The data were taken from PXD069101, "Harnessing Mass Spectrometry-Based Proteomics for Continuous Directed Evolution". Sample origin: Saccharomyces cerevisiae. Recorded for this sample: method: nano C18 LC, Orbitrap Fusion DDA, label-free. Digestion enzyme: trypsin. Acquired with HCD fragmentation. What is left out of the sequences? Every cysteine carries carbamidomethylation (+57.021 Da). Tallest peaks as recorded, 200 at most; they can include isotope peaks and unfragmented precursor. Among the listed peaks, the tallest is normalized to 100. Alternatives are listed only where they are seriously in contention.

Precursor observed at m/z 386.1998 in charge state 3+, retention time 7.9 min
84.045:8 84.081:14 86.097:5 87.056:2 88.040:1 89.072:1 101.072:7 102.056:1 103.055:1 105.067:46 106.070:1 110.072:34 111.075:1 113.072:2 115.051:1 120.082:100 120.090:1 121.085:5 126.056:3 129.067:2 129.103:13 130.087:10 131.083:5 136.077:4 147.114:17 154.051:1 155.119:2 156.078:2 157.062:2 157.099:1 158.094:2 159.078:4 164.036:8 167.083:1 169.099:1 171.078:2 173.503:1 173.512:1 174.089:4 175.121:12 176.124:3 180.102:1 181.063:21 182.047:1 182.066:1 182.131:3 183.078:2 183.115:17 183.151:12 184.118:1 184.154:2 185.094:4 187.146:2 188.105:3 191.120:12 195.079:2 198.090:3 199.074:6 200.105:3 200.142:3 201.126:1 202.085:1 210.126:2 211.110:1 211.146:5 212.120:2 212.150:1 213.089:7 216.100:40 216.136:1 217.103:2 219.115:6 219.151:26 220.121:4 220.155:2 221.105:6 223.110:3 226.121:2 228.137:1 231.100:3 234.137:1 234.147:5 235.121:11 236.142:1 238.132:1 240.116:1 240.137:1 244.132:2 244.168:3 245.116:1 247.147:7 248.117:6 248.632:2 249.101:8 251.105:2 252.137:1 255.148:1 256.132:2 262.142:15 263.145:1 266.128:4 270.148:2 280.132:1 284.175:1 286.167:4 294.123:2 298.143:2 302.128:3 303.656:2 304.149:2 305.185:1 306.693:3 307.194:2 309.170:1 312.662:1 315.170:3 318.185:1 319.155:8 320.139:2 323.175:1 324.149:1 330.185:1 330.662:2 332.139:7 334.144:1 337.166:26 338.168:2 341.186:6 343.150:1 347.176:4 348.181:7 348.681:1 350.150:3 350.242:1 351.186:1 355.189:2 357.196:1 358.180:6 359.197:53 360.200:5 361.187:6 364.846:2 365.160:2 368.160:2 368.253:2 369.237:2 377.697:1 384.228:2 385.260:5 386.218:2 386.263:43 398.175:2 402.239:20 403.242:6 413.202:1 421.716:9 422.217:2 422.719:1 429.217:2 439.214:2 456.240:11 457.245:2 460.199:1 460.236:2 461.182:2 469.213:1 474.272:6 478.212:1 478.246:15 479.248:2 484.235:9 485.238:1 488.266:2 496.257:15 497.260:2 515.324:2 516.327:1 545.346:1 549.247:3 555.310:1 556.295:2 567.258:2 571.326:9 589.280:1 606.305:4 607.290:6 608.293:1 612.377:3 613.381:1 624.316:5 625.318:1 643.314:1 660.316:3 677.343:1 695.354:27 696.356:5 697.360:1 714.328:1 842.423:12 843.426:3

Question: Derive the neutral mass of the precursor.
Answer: First m/z − 1.00728, then × 3: 1155.578 Da.

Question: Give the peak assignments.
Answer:
147.114	y1 +K
262.142	y2 +D
359.197	y3 +P
180.102	y3++
496.257	y4 +H
248.632	y4++
624.316	y5 +Q
312.662	y5++
695.354	y6 +A
348.181	y6++
842.423	y7 +F
421.716	y7++
216.100	b2 +SQ
315.170	b3 +V
129.103	y1-H2O
130.087	y1-NH3
244.132	y2-H2O
245.116	y2-NH3
341.186	y3-H2O
478.246	y4-H2O
240.116	y4-NH3++
606.305	y5-H2O
607.290	y5-NH3
303.656	y5-H2O++
304.149	y5-NH3++
677.343	y6-H2O
413.202	y7-NH3++
198.090	b2-H2O
199.074	b2-NH3
298.143	b3-NH3
188.105	a2
185.094	internal-PD-CO
191.120	internal-FA-CO
200.105	internal-AQ
200.142	internal-QV-CO
213.089	internal-PD
219.115	internal-FA
219.151	internal-VF-CO
228.137	internal-QV
235.121	internal-HP
238.132	internal-QH-CO
247.147	internal-VF
266.128	internal-QH
318.185	internal-VFA
337.166	internal-AQH
347.176	internal-FAQ
350.150	internal-HPD
478.212	internal-QHPD
484.235	internal-FAQH
84.045	imm Q-NH3
84.081	imm K-NH3
88.040	imm D
101.072	imm Q
110.072	imm H
120.082	imm F
111.075	imm H iso1
121.085	imm F iso1
217.103	b2 iso1
220.155	internal-VF-CO iso1
263.145	y2 iso1
338.168	internal-AQH iso1
348.681	y6++ iso1
360.200	y3 iso1
422.217	y7++ iso1
422.719	y7++ iso2
479.248	y4-H2O iso1
485.238	internal-FAQH iso1
497.260	y4 iso1
608.293	y5-NH3 iso1
625.318	y5 iso1
696.356	y6 iso1
697.360	y6 iso2
843.426	y7 iso1

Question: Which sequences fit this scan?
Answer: SQVFAQHPDK
Chance of being right: 0.99
Other possibilities: none

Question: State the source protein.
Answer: ARS-binding factor 2, mitochondrial (ABF2, Q02486), residues 132 to 141.

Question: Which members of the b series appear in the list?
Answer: b2 and b3.

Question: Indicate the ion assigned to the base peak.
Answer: Peak m/z 120.082 -> imm F: the immonium ion of phenylalanine.